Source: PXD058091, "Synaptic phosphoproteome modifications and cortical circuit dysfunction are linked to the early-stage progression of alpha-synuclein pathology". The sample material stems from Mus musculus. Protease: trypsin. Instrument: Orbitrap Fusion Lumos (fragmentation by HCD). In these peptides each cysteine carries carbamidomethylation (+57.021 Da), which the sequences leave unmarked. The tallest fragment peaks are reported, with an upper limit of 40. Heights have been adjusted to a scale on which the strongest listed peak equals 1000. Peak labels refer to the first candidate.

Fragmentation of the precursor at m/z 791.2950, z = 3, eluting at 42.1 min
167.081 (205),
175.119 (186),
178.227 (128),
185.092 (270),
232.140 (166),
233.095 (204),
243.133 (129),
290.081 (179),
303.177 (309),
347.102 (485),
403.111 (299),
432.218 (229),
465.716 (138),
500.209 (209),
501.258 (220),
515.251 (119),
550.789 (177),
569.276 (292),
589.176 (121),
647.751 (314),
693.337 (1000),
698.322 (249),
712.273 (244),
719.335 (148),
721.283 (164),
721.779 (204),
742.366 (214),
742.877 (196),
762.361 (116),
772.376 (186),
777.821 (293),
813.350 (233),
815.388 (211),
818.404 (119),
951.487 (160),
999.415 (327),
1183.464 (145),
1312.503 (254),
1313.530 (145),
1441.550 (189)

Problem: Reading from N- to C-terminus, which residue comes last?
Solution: Arginine (R)

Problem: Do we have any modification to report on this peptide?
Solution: Yes, modified as follows: phosphorylation on S10.

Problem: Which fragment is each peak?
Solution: y1+ +R (175.119), y2+ +G (232.140), y3+ +A (303.177), y4+ +E (432.218), y5+ +H (569.276), y6+ +E (698.322), y7+ +D (813.350), y9+ +GE (999.415), y9++ (500.209), y11-H3PO4+ (1183.464), y12-H3PO4+ (1312.503), y13-H3PO4+ (1441.550), y13-H3PO4++ (721.283), y14-H3PO4++ (777.821), b3-H2O+ (403.111), b5-H2O+ (589.176), a2+ (233.095), int(LE) (243.133), int(CE) (290.081), int(CEG) (347.102), y13-H3PO4++ isotope (721.779)

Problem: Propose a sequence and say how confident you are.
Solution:
- EMCEGLLEES[+79.9663]DGEDEHEAGR: 99%

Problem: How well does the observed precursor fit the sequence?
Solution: Referenced to the computed m/z of 791.2945, the error is +0.6 ppm.

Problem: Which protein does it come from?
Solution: Ribosome biogenesis protein NOP53 (Nop53, Q8BK35), residues 296 to 315.

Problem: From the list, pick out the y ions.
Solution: y1, y2, y3, y4, y5, y6, y7 and y9.